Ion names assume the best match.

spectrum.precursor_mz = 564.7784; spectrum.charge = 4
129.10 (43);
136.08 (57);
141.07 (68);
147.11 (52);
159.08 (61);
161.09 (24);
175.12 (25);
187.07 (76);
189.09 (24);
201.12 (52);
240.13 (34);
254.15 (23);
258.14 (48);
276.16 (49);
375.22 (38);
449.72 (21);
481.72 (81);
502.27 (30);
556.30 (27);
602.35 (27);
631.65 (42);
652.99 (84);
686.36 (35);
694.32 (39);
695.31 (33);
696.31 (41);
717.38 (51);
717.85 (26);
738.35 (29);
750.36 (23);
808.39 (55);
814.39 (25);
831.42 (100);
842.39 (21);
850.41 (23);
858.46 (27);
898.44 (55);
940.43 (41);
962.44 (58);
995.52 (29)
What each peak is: 175.12 is y1, 502.27 is y5, 750.36 is y7, 962.44 is y9, 481.72 is y9^2, 717.85 is y13^2, 850.41 is y16^2, 652.99 is y19^3, 187.07 is b2, 686.36 is y7-CH4SO, 449.72 is y9-CH4SO^2, 898.44 is y17-NH3^2, 159.08 is a2, 240.13 is internal IGS-H2O, 258.14 is internal IGS
Leading candidate: ADIGSLAGHHVVHPDTM[+15.9949]AAANR
P(correct): 90%
Modifications: oxidation on M17
Chemical formula: C94H150N32O31S
Calculated mass: 2255.0865 Da
Cleavages seen: 8 of 21
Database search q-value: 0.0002

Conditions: Sample details: organism: Metallosphaera javensis; material: whole cells; treatment: none (host monoculture). Proteolytic enzyme: trypsin. Acquisition: HCD on Orbitrap Exploris 480.